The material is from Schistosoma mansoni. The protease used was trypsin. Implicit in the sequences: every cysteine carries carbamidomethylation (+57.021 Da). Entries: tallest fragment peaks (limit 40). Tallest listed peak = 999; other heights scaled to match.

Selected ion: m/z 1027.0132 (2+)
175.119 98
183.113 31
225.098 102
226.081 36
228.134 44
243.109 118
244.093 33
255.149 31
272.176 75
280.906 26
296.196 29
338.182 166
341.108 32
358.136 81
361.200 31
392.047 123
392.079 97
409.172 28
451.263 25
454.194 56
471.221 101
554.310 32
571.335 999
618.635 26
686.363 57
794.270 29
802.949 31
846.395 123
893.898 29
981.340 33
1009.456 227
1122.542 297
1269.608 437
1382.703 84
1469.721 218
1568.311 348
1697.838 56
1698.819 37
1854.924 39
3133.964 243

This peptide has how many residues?
The peptide has 16 residues.

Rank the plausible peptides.
INQDLSLFLYCDPLWR (secure, 99%)

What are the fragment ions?
175.12 is y1; 361.20 is y2; 571.34 is y4; 686.36 is y5; 846.40 is y6; 1009.46 is y7; 1122.54 is y8; 1269.61 is y9; 1382.70 is y10; 1469.72 is y11; 1697.84 is y13; 228.13 is b2; 471.22 is b4; 554.31 is y4-17; 338.18 is b3-18; 454.19 is b4-17; 243.11 is int NQ; 244.09 is int QD; 358.14 is int NQD